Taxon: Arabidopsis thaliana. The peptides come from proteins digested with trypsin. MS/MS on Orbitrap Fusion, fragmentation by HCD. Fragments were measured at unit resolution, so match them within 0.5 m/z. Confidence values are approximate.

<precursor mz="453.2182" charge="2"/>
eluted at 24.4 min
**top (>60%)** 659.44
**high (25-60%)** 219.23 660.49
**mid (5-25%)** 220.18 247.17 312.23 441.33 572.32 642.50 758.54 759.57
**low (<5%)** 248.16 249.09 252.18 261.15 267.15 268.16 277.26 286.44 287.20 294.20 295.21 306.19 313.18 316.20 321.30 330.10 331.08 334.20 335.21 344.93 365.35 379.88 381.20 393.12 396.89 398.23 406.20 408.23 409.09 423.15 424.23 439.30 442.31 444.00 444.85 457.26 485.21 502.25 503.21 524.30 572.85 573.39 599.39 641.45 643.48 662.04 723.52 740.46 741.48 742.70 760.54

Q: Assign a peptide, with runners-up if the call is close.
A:
1) FVSMEHR, probability 0.98

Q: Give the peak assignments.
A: y2 (312.23); y3 (441.33); y4 (572.32); y5 (659.44); y5++ (330.10); y6 (758.54); y6++ (379.88); b2 (247.17); b3 (334.20); y2-NH3 (295.21); y3-NH3 (424.23); y5-H2O (641.45); y6-NH3 (741.48); a2 (219.23); y3 13C (442.31); y5 13C (660.49); y6 13C (759.57)

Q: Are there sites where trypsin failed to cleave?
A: The peptide contains none.